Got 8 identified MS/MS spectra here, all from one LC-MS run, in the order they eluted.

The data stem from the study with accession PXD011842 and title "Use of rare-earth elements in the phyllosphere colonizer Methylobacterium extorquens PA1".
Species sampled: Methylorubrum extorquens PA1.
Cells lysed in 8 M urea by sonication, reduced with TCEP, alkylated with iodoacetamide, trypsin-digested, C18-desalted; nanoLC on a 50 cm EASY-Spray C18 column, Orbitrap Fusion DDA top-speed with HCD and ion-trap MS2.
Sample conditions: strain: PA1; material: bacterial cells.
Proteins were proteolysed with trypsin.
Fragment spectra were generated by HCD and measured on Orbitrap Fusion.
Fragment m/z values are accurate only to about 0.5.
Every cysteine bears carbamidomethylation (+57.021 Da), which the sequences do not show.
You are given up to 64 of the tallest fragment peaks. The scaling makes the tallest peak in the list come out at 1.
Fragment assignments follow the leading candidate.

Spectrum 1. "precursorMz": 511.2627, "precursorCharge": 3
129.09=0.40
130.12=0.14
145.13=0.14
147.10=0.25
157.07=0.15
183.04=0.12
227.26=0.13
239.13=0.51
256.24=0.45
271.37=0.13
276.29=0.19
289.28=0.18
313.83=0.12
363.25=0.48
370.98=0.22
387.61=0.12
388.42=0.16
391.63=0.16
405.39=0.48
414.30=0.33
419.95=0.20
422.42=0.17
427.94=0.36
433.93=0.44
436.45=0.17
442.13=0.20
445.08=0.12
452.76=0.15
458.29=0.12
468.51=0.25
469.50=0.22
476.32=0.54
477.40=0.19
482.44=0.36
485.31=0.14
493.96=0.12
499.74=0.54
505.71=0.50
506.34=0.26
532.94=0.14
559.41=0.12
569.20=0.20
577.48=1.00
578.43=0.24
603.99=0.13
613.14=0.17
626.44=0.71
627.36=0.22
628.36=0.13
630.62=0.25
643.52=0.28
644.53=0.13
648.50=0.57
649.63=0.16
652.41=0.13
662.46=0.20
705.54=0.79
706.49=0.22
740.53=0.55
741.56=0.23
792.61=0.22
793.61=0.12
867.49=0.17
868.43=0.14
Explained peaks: 147.10 y1 +K | 276.29 y2 +E | 363.25 y3 +S | 476.32 y4 +L | 577.48 y5 +T | 289.28 y5 2+ | 648.50 y6 +A | 705.54 y7 +G | 792.61 y8 +S | 256.24 b2 +VR | 626.44 b6 | 313.83 b6 2+ | 740.53 b7 +N | 370.98 b7 2+ | 414.30 b8 2+ +S | 559.41 y5-H2O | 405.39 b8-H2O 2+ | 433.93 b9-H2O 2+ | 482.44 b4 or y10 2+ | 505.71 prec-H2O 3+ | 477.40 y4 isotope | 578.43 y5 isotope | 627.36 b6 isotope | 649.63 y6 isotope | 706.49 y7 isotope | 741.56 b7 isotope | 793.61 y8 isotope
First choice: VRPESGNSGATLSEK
Certainty: 99%
Modified residues: none | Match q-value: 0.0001

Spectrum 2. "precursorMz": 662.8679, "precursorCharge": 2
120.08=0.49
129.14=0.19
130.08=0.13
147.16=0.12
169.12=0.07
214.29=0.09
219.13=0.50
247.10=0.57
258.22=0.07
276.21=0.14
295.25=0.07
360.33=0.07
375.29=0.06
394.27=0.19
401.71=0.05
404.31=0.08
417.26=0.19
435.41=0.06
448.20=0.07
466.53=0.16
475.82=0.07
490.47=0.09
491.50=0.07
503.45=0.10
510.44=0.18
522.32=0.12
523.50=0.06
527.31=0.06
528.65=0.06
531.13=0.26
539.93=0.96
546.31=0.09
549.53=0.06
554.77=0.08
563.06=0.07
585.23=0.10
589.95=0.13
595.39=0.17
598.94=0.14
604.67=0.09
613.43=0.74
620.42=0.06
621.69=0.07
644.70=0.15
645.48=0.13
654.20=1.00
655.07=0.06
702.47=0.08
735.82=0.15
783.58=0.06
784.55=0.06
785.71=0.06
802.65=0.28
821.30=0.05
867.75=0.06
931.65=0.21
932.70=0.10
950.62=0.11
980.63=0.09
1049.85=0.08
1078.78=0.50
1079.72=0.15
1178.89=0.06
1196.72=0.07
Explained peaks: 147.16 y1 +K | 276.21 y2 +E | 375.29 y3 +V | 503.45 y4 +K | 802.65 y7 +GNK | 931.65 y8 +E | 466.53 y8 2+ | 1078.78 y9 +F | 539.93 y9 2+ | 613.43 y10 2+ +F | 247.10 b2 +VF | 394.27 b3 +F | 950.62 b8 | 1049.85 b9 +V | 1178.89 b10 +E | 589.95 b10 2+ | 129.14 y1-H2O | 258.22 y2-H2O | 784.55 y7-H2O | 219.13 a2 | 654.20 prec-H2O 2+ | 120.08 imm F | 932.70 y8 isotope | 1079.72 y9 isotope
First choice: VFFEGNKKVEK
Certainty: 99%
Modified residues: none | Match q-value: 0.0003 | Protein's organism: Methylorubrum extorquens

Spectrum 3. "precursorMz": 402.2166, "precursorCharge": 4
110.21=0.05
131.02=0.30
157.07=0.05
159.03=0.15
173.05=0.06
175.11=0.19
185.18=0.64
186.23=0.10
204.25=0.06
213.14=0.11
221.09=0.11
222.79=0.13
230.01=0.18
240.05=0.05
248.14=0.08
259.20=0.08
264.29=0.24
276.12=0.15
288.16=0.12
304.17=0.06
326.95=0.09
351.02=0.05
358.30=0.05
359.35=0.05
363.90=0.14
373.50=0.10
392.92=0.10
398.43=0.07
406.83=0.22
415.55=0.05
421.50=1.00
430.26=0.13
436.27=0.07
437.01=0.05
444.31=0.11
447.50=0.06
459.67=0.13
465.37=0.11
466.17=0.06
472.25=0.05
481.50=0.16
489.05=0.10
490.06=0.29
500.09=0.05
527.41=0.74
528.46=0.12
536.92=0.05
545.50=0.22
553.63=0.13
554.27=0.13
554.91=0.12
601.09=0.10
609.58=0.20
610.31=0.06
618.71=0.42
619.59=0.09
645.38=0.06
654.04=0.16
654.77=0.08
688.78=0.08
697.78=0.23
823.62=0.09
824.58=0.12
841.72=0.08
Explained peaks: 175.11 y1 +R | 288.16 y2 +L | 444.31 y3 +R | 222.79 y3 2+ | 421.50 y7 2+ | 490.06 y8 2+ +H | 554.27 y9 2+ +Q | 618.71 y10 2+ +E | 654.04 y11 2+ +A | 697.78 y12 2+ +S | 465.37 y12 3+ | 213.14 b2 +VI | 500.09 b5 +SAE | 489.05 b9 2+ | 157.07 y1-H2O | 610.31 b6-H2O | 185.18 a2 | 110.21 imm H
First choice: VISAEQHPNADRLR
Certainty: 99%
Modified residues: none | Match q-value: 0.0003

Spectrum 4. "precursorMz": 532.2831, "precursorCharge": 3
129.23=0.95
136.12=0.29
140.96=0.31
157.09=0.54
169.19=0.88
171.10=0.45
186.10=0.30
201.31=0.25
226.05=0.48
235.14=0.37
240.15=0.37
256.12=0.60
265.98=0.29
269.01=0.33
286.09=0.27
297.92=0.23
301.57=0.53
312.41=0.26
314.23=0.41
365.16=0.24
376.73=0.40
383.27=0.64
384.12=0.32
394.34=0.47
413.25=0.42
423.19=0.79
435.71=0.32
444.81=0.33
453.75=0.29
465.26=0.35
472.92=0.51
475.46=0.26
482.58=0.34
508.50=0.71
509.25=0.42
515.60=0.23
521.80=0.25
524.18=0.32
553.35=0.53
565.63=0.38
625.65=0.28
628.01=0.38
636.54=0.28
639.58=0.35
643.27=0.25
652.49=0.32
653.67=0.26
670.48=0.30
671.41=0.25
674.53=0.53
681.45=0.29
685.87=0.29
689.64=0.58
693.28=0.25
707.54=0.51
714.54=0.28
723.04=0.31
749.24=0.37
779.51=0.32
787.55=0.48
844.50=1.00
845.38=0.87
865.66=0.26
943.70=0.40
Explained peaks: 312.41 y2 +HR | 475.46 y3 +Y | 787.55 y6 +PQS | 844.50 y7 +G | 423.19 y7 2+ | 521.80 y9 2+ +VV | 169.19 b2 +AP | 240.15 b3 +A | 553.35 b6 +VDV | 652.49 b7 +V | 453.75 b10 2+ +VGP | 136.12 imm Y
First choice: APAVDVVVGPQSYHR
Certainty: 99%
Modified residues: none | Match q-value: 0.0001 | Protein's organism: Methylorubrum extorquens

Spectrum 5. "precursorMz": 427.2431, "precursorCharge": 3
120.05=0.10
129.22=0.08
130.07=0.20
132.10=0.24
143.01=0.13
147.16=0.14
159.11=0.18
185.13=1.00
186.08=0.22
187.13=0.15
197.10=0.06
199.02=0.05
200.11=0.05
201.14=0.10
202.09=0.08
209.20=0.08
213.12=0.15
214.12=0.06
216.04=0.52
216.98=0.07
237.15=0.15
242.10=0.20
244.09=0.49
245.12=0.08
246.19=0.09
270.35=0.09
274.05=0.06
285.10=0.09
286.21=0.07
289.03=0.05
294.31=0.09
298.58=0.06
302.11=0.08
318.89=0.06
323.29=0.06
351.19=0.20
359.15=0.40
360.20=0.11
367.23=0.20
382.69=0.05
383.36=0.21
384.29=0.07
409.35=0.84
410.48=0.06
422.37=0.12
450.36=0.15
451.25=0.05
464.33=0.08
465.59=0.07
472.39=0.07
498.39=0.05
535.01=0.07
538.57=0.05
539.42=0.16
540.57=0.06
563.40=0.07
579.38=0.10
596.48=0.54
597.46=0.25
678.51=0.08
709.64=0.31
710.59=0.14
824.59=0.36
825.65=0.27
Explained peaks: 147.16 y1 +K | 246.19 y2 +V | 383.36 y3 +H | 539.42 y5 +GV | 596.48 y6 +G | 709.64 y7 +L | 824.59 y8 +D | 213.12 b2 +VI | 129.22 y1-H2O | 185.13 a2 | 270.35 b3 or y5 2+ | 159.11 imm W | 384.29 y3 isotope | 540.57 y5 isotope | 597.46 y6 isotope | 710.59 y7 isotope
First choice: VIGWDLGGVHVK
Certainty: 99%
Modified residues: none | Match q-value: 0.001

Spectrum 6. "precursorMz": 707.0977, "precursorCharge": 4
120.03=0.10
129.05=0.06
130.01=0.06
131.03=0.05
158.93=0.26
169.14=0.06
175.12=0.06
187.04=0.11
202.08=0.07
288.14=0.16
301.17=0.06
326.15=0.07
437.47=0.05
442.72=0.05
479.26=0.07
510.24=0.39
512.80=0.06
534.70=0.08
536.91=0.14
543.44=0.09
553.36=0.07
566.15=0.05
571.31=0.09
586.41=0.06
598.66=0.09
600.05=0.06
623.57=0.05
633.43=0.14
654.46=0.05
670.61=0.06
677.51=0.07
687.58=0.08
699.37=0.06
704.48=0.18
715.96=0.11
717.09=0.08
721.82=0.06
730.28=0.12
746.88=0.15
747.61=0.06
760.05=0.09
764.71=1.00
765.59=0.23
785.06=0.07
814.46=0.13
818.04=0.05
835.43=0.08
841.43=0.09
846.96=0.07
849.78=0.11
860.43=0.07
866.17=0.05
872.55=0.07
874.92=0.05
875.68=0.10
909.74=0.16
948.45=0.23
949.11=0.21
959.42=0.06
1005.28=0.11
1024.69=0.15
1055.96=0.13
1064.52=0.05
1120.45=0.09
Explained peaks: 175.12 y1 +R | 586.41 y5 | 699.37 y6 +I | 1024.69 y9 +PVE | 512.80 y9 2+ | 760.05 y13 2+ | 874.92 y15 2+ +DD | 948.45 y16 2+ +F | 1005.28 y17 2+ +I | 1055.96 y18 2+ +T | 746.88 y20 3+ +GA | 654.46 b12 2+ | 764.71 b14 2+ +YG | 1120.45 b20 2+ | 288.14 y2 or b3 | 120.03 imm F
First choice: TGEWNGATIFDDYGHHPVEIQAVLR
Certainty: 99%
Modified residues: none | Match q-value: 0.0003 | Protein's organism: Methylorubrum extorquens

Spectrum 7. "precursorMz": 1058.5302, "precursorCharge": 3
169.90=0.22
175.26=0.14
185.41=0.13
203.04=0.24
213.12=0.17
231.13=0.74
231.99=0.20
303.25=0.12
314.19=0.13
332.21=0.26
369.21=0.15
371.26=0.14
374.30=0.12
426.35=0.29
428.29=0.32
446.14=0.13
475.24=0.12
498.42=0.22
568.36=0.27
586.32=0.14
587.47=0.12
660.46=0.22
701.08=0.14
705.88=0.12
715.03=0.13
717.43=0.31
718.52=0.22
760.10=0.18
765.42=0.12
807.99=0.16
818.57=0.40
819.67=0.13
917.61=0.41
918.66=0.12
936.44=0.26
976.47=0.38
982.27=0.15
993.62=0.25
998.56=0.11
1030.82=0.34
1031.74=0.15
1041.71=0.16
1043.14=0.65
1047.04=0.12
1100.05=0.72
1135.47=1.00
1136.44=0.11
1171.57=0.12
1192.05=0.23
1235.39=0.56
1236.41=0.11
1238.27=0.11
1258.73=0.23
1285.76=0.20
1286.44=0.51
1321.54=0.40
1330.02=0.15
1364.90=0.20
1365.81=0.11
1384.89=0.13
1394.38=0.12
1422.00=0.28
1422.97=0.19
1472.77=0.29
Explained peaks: 175.26 y1 +R | 369.21 y3 +HG | 185.41 y3 2+ | 426.35 y4 +G | 660.46 y6 +AY | 717.43 y7 +G | 818.57 y8 +T | 917.61 y9 +V | 1030.82 y10 +I | 1258.73 y12 +DL | 701.08 y14 2+ +AA | 936.44 y19 2+ | 993.62 y20 2+ +D | 1043.14 y21 2+ +V | 1100.05 y22 2+ +L | 1135.47 y23 2+ +A | 1192.05 y24 2+ +L | 1235.39 y25 2+ +S | 1321.54 y27 2+ +AT | 1364.90 y28 2+ +S | 1422.00 y30 2+ +GG | 982.27 y31 3+ +T | 231.13 b2 +TE | 332.21 b3 +T | 446.14 b5 +GG | 976.47 b11 | 213.12 b2-H2O | 314.19 b3-H2O | 371.26 b4-H2O | 428.29 b5-H2O | 586.32 b7-H2O | 1394.38 b30-H2O 2+ | 203.04 a2 | 1285.76 y26 2+ or b14-H2O | 819.67 y8 isotope | 918.66 y9 isotope | 1031.74 y10 isotope
First choice: TETGGSATSLALVDAAAEQAADLIVTGAYGHGR
Certainty: 99%
Modified residues: none | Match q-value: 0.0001

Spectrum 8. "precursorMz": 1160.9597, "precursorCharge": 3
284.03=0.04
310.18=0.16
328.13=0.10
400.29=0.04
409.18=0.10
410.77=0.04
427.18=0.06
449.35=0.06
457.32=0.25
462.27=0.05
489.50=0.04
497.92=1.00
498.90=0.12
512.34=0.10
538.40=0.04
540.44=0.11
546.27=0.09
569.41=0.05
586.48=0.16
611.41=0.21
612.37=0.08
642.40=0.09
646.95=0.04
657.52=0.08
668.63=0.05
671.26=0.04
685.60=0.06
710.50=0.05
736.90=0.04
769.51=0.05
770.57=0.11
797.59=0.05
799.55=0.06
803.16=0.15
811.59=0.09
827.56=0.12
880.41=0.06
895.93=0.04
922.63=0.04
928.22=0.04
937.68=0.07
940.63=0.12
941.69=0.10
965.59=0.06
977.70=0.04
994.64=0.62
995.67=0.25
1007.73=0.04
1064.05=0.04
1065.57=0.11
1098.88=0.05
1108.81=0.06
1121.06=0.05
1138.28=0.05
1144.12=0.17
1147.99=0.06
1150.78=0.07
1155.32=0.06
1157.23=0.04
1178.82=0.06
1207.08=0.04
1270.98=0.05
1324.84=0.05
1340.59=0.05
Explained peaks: 457.32 y4 | 685.60 y6 +VE | 449.35 y8 2+ +PD | 994.64 y9 +P | 497.92 y9 2+ | 1065.57 y10 +A | 1178.82 y11 +L | 803.16 y15 2+ | 657.52 b7 | 770.57 b8 +L | 827.56 b9 +G | 940.63 b10 +I | 922.63 b10-H2O | 586.48 y5 or b6 | 995.67 y9 isotope
First choice: SAVEAQALGIPVVVSDLGAVPETVLAPPDVEPGQR
Certainty: 90%
Modified residues: none | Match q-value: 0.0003 | Protein's organism: Methylorubrum extorquens